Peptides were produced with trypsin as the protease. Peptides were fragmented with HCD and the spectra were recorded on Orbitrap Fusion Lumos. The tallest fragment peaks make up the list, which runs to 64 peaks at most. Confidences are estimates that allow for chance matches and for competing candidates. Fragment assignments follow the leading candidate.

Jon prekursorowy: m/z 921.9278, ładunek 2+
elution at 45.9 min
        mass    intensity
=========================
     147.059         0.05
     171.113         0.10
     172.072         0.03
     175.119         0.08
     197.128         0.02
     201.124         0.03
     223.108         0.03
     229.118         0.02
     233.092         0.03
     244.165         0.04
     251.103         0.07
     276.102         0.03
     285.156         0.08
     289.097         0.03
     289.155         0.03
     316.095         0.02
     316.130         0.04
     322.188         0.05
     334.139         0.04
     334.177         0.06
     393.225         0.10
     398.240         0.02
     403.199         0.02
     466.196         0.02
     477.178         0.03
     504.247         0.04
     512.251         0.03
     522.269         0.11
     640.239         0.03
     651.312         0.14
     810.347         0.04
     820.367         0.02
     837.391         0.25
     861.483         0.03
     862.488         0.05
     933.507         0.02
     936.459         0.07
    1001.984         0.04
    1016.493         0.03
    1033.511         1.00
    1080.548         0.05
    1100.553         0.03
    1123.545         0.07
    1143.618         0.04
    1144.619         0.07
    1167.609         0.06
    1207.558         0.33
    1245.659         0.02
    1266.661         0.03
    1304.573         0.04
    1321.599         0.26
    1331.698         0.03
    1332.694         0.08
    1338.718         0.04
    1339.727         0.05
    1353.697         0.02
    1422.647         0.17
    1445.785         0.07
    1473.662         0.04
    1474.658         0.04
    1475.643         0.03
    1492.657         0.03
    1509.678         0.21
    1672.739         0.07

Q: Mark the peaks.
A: 1033.511 y8, 1207.558 y9, 1321.599 b11, 837.391 y6, 1509.678 y12, 1422.647 y11, 651.312 y5, 522.269 y4, 393.225 y3, 171.113 b2, 175.119 y1, 1672.739 y13, 251.103 YS internal, 936.459 y7, 334.177 b3, 322.188 y2, 504.247 b5-18, 1304.573 b11-17, 810.347 b7, 316.130 WE internal, 289.097 NC[+71.0371] internal, 1492.657 y12-17, 223.108 YS-28 internal, 1016.493 y8-17, 233.092 YS-18 internal, 512.251 PVWE internal, 477.178 STNC[+71.0371] internal, 403.199 b4-18, 820.367 y6-17, 197.128 PV internal, 466.196 YSTN internal

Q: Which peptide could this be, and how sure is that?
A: AVYSTNC[+71.0371]PVWEEAFR, 0.90

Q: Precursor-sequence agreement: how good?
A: The mass error is +0.2 ppm, as the calculated m/z is 921.9276.